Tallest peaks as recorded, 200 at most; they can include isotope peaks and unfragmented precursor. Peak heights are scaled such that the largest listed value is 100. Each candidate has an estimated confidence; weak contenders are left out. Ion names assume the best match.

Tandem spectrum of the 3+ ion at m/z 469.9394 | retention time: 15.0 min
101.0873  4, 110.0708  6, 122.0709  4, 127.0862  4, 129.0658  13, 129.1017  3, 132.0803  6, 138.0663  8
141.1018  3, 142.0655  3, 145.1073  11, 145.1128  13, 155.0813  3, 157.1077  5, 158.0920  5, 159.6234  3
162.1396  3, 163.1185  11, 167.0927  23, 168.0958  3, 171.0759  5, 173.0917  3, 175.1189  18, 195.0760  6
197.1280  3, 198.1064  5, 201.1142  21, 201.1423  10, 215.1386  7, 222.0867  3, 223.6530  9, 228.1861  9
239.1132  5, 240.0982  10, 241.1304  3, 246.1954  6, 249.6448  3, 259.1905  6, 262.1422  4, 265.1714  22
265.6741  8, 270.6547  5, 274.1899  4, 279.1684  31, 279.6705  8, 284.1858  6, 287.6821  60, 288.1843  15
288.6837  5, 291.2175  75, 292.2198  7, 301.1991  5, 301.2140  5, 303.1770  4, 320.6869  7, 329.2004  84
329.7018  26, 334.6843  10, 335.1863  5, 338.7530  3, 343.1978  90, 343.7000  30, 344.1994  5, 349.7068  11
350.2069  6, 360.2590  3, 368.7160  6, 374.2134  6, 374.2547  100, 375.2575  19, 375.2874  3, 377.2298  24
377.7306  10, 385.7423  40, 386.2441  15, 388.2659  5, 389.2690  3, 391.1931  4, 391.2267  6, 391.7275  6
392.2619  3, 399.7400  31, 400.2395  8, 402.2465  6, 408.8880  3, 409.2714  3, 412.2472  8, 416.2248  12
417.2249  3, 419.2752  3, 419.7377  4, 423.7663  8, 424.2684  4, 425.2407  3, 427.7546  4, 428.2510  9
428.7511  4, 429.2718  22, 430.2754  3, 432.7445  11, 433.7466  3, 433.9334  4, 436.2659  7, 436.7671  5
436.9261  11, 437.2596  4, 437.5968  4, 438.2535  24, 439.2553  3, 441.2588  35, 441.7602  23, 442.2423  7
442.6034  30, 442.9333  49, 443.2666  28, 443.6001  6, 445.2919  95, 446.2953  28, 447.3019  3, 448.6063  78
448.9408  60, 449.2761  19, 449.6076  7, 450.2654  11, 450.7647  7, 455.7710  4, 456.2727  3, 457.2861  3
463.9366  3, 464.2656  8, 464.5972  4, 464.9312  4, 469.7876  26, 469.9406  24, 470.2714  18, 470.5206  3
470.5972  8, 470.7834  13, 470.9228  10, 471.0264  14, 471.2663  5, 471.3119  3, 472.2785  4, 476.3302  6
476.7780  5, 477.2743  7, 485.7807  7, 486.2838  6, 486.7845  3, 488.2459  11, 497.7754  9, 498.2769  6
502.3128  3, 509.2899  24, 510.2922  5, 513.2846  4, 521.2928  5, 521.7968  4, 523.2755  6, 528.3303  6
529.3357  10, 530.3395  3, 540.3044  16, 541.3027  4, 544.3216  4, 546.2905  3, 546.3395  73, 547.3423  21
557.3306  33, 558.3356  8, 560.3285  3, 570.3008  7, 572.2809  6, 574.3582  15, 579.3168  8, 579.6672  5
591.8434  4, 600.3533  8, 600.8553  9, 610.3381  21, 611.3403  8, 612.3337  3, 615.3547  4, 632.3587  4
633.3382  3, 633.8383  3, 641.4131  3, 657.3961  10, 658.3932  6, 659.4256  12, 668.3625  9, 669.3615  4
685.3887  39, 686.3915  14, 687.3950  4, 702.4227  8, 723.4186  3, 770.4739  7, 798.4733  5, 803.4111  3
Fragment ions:
215.1386	b2^2
270.6547	b3-17^2
274.1899	y1-17
279.1684	b3^2
279.6705	b3^2+i
291.2175	y1
292.2198	y1+i
301.2140	b1
334.6843	b4-17^2
335.1863	b4-17^2+i
343.1978	b4^2
343.7000	b4^2+i
344.1994	b4^2+2i
374.2547	y2-64
375.2575	y2-64+i
391.2267	b5-17^2
391.7275	b5-17^2+i
399.7400	b5^2
400.2395	b5^2+i
412.2472	b2-17
429.2718	b2
430.2754	b2+i
438.2535	y2
439.2553	y2+i
441.2588	b6-18^2
441.7602	b6-18^2+i
445.2919	y3-64
446.2953	y3-64+i
447.3019	y3-64+2i
448.6063	precursor-64^3
448.9408	precursor-64^3+i
449.2761	precursor-64^3+2i
449.6076	precursor-64^3+3i
450.2654	b6^2
450.7647	b6^2+i
463.9366	precursor-18^3
464.2656	precursor-17^3
464.5972	precursor-17^3+i
464.9312	precursor-17^3+2i
469.9406	precursor^3
470.2714	precursor^3+i
476.7780	b7-18^2
477.2743	b7-17^2
485.7807	b7^2
486.2838	b7^2+i
486.7845	b7^2+2i
509.2899	y3
510.2922	y3+i
529.3357	a3
530.3395	a3+i
540.3044	b3-17
541.3027	b3-17+i
546.3395	y4-64
547.3423	y4-64+i
557.3306	b3
558.3356	b3+i
610.3381	y4
611.3403	y4+i
657.3961	a4
658.3932	a4+i
659.4256	y5-64
668.3625	b4-17
669.3615	b4-17+i
685.3887	b4
686.3915	b4+i
687.3950	b4+2i
723.4186	y5
770.4739	a5
798.4733	b5
Likeliest peptide: (itraq4)-RQQQLTAM(ox)K(itraq4) 0.99
PTMs: an iTRAQ 4-plex tag on the N-terminus, oxidation on M8 and an iTRAQ 4-plex tag on K9; Formula: C53[13C]6H106N18[15N]2O17S; Calculated mass: 1406.7908 Da; Mass error: +4.0 ppm; Explained intensity: 53%; Backbone bonds with an ion: 8 of 8; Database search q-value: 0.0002; Precursor neutral mass: 1406.796 Da; Stretches of unproven order: none

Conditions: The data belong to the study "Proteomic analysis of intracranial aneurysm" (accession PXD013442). The sample was prepared from Homo sapiens. Experimental condition: material: brain vessel tissue; groups in itraq mix: control and three intracranial aneurysm subgroups (pooled). For digestion, trypsin was used. Setup: LTQ Orbitrap, HCD.